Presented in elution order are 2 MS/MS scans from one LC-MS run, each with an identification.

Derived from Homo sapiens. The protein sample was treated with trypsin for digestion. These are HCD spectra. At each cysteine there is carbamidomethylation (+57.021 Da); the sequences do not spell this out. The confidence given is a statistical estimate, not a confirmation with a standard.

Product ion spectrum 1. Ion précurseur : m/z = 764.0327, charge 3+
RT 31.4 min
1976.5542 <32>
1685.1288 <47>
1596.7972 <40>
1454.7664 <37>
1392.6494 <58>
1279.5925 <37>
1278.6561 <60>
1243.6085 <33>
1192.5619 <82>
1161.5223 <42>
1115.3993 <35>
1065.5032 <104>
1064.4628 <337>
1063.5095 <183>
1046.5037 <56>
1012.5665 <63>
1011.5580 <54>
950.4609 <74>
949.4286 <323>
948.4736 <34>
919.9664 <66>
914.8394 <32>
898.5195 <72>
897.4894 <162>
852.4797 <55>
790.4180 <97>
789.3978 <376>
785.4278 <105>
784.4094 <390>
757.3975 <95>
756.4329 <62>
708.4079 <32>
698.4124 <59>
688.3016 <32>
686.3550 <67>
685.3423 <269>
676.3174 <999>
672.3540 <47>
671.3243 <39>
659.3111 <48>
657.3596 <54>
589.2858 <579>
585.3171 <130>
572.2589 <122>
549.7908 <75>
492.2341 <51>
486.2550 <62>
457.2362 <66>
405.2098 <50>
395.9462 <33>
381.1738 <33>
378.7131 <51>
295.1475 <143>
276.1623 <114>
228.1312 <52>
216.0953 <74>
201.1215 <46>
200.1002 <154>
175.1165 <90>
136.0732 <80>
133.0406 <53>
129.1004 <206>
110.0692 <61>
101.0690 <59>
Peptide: AQKEDIVLNSQN[Deamidated]CISPSETR
Match probability: 0.95
Annotation:
m/z 175.1165: y1
m/z 276.1623: y2
m/z 405.2098: y3
m/z 492.2341: y4
m/z 589.2858: y5
m/z 295.1475: y5^2
m/z 676.3174: y6
m/z 789.3978: y7
m/z 949.4286: y8
m/z 1064.4628: y9
m/z 200.1002: b2
m/z 457.2362: b4
m/z 572.2589: b5
m/z 685.3423: b6
m/z 784.4094: b7
m/z 897.4894: b8
m/z 549.7908: b10^2
m/z 671.3243: b12^2
m/z 201.1215: int. IS
m/z 216.0953: int. SQ
m/z 228.1312: int. LN
m/z 101.0690: imm(Q)
m/z 133.0406: imm(C(cam))

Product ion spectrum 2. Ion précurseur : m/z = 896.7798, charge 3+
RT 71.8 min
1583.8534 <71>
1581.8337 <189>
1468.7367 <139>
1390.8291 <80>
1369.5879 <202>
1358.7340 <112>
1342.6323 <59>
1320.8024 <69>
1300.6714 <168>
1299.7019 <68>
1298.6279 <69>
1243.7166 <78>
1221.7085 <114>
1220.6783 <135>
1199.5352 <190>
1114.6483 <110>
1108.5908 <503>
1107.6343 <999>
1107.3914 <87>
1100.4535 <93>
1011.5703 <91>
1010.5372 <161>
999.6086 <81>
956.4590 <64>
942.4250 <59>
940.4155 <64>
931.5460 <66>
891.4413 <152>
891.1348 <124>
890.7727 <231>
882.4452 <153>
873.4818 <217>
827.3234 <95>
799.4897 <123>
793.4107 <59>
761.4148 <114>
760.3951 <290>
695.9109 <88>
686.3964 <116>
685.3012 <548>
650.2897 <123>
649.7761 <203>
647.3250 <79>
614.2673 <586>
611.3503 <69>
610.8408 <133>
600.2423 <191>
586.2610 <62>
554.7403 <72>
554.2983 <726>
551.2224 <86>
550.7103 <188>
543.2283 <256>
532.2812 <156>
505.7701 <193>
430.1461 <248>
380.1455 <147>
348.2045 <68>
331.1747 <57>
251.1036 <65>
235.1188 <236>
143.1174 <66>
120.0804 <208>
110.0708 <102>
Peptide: [Acetyl]-TCEEHQLCVVAVLPHILDTGAAGR
Match probability: 0.90
Annotation:
m/z 532.2812: y6
m/z 760.3951: y8
m/z 873.4818: y9
m/z 1010.5372: y10
m/z 505.7701: y10^2
m/z 554.2983: y11^2
m/z 1220.6783: y12
m/z 610.8408: y12^2
m/z 550.7103: b8^2
m/z 600.2423: b9^2
m/z 649.7761: b10^2
m/z 1369.5879: b11
m/z 685.3012: b11^2
m/z 956.4590: b16-NH3^2
m/z 890.7727: precursor-H2O^3
m/z 348.2045: int. LPH
m/z 110.0708: imm(H)